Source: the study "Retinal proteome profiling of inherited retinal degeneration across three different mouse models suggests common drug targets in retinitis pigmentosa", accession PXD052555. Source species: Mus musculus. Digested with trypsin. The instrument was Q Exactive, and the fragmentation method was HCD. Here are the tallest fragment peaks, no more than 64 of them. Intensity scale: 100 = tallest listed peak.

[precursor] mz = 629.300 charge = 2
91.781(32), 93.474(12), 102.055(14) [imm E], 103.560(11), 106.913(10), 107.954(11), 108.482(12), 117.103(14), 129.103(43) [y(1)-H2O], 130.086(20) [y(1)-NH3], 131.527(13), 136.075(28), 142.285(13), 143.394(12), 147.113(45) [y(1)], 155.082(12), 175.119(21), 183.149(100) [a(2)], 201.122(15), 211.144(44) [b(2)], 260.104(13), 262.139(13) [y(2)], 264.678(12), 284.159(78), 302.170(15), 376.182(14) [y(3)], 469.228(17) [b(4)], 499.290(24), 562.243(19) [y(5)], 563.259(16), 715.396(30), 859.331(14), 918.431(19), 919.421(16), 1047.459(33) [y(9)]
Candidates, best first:
* PLEENLADNDK: 99%
Calculated monoisotopic mass: 1256.5885 Da
Intensity explained: 44%
Bond coverage: 6 of 10
Organism: Mus musculus
Order taken from the database: P1-L2, N5-L6, A7-D8